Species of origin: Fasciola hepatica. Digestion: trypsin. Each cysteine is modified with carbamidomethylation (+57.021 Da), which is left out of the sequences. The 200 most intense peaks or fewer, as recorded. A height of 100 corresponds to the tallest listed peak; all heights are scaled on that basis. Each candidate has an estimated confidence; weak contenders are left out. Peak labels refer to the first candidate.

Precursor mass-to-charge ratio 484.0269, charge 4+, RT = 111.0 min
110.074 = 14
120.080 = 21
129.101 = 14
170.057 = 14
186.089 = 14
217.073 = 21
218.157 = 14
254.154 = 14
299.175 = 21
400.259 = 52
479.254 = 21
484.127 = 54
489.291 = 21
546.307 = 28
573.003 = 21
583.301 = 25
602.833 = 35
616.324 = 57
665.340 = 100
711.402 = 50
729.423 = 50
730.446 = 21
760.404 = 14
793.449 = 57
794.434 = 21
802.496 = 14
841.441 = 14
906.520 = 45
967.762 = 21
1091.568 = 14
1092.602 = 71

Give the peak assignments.
m/z 479.25: y4+
m/z 665.34: y5+
m/z 793.45: y6+
m/z 906.52: y7+
m/z 489.29: y8++
m/z 546.31: y9++
m/z 573.00: y15+++
m/z 616.32: b6+
m/z 729.42: b7+
m/z 129.10: y1-H2O+
m/z 711.40: b7-H2O+
m/z 186.09: int. NA
m/z 120.08: imm. F

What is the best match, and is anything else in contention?
SELKGTLINAIKWNFAK
Assignment confidence: firm, 99%